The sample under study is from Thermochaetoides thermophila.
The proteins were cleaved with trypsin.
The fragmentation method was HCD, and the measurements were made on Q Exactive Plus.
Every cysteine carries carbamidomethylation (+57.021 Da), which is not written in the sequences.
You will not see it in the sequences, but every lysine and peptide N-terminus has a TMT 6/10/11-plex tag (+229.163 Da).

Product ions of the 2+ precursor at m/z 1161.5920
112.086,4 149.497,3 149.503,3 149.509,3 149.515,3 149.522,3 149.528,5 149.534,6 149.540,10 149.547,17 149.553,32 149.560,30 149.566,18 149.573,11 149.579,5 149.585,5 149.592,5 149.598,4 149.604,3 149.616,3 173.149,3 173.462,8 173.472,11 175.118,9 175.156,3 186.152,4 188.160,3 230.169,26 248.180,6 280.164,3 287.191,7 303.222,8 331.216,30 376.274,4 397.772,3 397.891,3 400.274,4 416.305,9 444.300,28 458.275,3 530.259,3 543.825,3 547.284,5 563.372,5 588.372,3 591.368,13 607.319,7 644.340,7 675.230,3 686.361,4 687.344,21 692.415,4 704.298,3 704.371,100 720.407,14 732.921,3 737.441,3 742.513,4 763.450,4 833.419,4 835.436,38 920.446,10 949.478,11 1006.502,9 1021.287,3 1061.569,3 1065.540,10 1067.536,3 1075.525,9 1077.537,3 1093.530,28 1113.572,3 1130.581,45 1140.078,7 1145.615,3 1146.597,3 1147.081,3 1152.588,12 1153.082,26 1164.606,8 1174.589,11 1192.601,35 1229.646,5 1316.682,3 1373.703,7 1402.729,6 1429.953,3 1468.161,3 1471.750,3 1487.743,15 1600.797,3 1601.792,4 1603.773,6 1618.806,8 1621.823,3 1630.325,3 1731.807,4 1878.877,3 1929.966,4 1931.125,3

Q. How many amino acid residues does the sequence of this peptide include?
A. It has 19 residues.

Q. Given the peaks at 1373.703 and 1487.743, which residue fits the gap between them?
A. The spacing comes out at 114.040. That corresponds to asparagine (N), residue mass 114.043.

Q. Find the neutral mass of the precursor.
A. Neutral mass: 2321.169 Da; formula: (m/z − 1.00728) × 2.

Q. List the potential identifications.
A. TLFEDNGSVPISEPPTFSR [confident, 99%]

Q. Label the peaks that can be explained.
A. 704.371 -> y6, 1130.581 -> y10, 835.436 -> b5, 1192.601 -> b9, 331.216 -> b1, 1093.530 -> b8, 444.300 -> b2, 230.169 -> intact tag, 1153.082 -> precursor-17^2+, 1487.743 -> y14, 720.407 -> b4, 591.368 -> b3, 1152.588 -> precursor-18^2+, 949.478 -> b6, 1174.589 -> b9-18, 1065.540 -> a8, 920.446 -> y8, 175.118 -> y1, 1075.525 -> b8-18, 1006.502 -> b7, 416.305 -> a2, 303.222 -> a1, 1618.806 -> b13, 1164.606 -> a9, 607.319 -> y5, 1373.703 -> y13, 1402.729 -> b11, 1229.646 -> y11, 563.372 -> a3, 833.419 -> y7, 1601.792 -> b13-17, 692.415 -> a4, 112.086 -> R-17 immonium, 1731.807 -> y16, 686.361 -> y6-18, 1600.797 -> b13-18, 1316.682 -> y12, 1471.750 -> b12-18, 1878.877 -> y17, 530.259 -> int(PPTFS)

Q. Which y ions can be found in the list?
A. y1, y5, y6, y7, y8, y10, y11, y12, y13, y14, y16 and y17.

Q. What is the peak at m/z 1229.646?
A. m/z 1229.646 corresponds to y11, i.e. the last 11 residues (VPISEPPTFSR), charge 1+.